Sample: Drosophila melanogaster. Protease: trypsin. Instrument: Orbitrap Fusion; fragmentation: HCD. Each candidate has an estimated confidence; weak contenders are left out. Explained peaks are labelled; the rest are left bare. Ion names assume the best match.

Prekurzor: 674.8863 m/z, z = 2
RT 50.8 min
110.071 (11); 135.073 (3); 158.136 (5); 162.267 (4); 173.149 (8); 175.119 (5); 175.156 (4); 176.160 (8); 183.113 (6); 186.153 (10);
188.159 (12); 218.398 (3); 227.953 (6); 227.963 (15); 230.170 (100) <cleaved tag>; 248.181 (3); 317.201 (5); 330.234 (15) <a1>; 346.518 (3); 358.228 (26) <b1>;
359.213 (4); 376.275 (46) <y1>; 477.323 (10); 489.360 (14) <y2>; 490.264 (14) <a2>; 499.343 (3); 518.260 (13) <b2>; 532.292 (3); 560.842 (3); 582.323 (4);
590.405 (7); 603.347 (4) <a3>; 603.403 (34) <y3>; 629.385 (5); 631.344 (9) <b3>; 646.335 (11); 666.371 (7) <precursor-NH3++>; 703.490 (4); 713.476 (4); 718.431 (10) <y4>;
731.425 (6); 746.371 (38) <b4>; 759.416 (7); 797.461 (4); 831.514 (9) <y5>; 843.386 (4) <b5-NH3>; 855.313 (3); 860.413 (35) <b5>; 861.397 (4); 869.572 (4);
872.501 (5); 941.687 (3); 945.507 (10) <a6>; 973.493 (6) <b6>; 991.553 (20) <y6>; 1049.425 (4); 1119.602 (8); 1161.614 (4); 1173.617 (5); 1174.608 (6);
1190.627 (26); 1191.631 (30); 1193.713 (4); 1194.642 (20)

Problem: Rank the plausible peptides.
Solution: (tmt)-QC(cam)LDNIK(tmt)
Probability: 99%

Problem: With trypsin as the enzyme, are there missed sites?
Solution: There are none.

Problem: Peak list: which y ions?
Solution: y1, y2, y3, y4, y5 and y6.